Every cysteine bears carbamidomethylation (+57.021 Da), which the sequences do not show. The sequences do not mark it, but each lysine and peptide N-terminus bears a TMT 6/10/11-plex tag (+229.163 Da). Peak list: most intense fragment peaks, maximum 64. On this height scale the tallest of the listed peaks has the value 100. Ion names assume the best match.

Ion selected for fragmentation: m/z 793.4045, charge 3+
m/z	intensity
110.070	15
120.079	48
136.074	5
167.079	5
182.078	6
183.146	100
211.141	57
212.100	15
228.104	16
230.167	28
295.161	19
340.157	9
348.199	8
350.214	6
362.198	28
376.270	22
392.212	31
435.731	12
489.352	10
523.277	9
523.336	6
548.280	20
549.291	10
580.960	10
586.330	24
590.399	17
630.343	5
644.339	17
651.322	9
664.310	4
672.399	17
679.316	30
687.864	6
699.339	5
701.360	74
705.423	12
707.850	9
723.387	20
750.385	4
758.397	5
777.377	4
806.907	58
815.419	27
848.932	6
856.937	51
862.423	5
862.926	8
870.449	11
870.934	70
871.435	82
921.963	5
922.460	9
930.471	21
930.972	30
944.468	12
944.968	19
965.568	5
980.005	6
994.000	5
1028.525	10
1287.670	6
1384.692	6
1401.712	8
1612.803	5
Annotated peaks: 120.079 (immonium F); 136.074 (immonium Y); 182.078 (y1); 230.167 (intact tag); 295.161 (y2); 340.157 (internal PNQ); 392.212 (y3); 523.277 (b8++); 548.280 (b4); 644.339 (b10++); 651.322 (a5); 679.316 (b5); 701.360 (b11++); 806.907 (b13++); 862.423 (b14-NH3++); 862.926 (b14-NH3++ iso1); 870.934 (b14++); 871.435 (b7-H2O); 944.468 (b15++); 944.968 (b15++ iso1); 994.000 (b16++); 1028.525 (b8-NH3); 1287.670 (b10); 1384.692 (b11-NH3); 1401.712 (b11); 1612.803 (b13)
ID: SSSGMPIRIENPNQFVPLY, 99%
Intensity explained: 49%; Protein: Beta-adducin (Add2, Q9QYB8); Position in protein: 471-489; Specificity: one end was not made by the enzyme; Order not shown by the fragments: S1-G4, P6-R8, I9-E10, P12-N13

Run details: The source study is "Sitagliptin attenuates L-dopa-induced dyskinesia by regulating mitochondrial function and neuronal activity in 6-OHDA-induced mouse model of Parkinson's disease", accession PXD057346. The biological source of the sample is Mus musculus. Protein digestion was performed with trypsin. These are HCD spectra acquired on Orbitrap Exploris 240.